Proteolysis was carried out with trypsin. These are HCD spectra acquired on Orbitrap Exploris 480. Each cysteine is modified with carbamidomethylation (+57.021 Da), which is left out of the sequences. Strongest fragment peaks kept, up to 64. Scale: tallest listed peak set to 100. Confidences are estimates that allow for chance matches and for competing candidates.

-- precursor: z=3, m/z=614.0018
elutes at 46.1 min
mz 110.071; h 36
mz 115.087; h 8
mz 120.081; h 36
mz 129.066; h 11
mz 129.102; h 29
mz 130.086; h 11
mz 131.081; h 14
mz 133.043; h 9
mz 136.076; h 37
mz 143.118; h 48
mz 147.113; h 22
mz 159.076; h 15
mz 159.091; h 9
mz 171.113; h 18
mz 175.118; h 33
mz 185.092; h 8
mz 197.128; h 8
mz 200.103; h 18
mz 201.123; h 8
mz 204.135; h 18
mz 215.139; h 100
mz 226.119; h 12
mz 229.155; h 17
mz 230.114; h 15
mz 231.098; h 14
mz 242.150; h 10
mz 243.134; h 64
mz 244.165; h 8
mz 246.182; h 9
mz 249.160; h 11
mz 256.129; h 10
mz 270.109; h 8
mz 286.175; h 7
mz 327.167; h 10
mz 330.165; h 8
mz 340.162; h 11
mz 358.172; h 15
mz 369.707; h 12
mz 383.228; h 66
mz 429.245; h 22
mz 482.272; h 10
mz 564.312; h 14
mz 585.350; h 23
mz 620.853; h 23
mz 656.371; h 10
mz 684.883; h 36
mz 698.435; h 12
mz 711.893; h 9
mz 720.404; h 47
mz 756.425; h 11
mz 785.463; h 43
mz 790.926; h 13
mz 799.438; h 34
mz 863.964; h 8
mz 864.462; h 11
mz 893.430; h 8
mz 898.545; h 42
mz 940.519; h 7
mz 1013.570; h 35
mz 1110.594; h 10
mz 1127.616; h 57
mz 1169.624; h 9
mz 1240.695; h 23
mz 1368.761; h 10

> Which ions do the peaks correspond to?
147.113 y1
204.135 y2
429.245 y4
585.350 y5
698.435 y6
785.463 y7
898.545 y8
1013.570 y9
1127.616 y10
564.312 y10++
1240.695 y11
620.853 y11++
656.371 y12++
1368.761 y13
684.883 y13++
720.404 y14++
799.438 y16++
863.964 y17++
243.134 b2
330.165 b3
129.102 y1-H2O
130.086 y1-NH3
1110.594 y10-NH3
711.893 y14-NH3++
790.926 y16-NH3++
215.139 a2
129.066 int. AG
131.081 int. SA-CO
159.076 int. SA
200.103 int. AAG
201.123 int. LS
226.119 int. PQ
230.114 int. SAA
242.150 int. GAL
864.462 y17++ iso1

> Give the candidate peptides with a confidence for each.
LESAAGALNDLSLRPQGK (confidence 99%)

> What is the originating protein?
Prefoldin subunit 5 (HID58_023277, A0ABQ8D1M7, Brassica napus), residues 70 to 87 (other genes whose proteins hold it: 4).

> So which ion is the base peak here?
m/z: 215.139 | Ion: a2 | Description: the first 2 residues (LE), charge 1+, minus CO